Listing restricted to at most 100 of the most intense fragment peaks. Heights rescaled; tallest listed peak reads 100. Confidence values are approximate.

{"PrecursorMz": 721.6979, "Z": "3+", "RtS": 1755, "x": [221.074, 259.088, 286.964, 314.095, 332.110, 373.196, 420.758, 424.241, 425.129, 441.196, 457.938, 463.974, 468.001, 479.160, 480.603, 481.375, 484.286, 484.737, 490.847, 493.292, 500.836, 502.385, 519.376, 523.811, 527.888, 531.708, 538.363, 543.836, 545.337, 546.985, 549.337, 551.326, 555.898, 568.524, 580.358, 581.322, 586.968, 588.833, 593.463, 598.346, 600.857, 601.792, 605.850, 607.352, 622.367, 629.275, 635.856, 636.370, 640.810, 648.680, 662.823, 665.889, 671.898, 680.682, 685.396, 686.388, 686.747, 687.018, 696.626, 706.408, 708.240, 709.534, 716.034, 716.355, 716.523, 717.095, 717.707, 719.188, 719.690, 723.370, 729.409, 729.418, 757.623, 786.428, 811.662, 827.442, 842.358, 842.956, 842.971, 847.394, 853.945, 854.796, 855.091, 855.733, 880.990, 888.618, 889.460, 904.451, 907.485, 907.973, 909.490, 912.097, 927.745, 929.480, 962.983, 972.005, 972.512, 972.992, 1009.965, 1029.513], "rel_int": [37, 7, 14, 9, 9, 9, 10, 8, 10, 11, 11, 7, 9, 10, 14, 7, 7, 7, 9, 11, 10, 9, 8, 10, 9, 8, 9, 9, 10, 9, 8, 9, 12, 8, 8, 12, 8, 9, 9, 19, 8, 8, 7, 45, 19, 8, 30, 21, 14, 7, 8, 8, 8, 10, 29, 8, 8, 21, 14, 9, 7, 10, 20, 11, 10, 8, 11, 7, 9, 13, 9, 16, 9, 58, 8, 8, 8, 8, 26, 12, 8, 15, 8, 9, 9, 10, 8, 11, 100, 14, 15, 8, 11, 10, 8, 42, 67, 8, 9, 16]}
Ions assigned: 221.074 y2, 332.110 y3-H2O, 479.160 y4, 484.286 b9-H2O++, 493.292 b9++, 598.346 b11-H2O++, 607.352 b11++, 635.856 b12++, 685.396 b13++, 716.034 p-NH3+++, 786.428 b15++, 842.971 b16++, 907.485 b17++, 972.005 b18++, 972.512 b18++ iso1, 1029.513 b19++
Candidates:
* SAKRTVQLTDLGVSDLEEDS	90%
PTMs: none
Chemical formula: C89H151N25O37
Precursor error: +0.7 ppm
Explained intensity: 39%
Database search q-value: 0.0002
From protein: ATP-dependent RNA helicase DDX55 (Ddx55, Q6ZPL9)
Taxon: Mus musculus
Observed mass: 2162.072 Da

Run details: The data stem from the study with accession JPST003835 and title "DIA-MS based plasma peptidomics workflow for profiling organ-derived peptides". organism=Mus musculus. Data were acquired on peptides that had not been treated with a protease. Acquisition was done on timsTOF HT.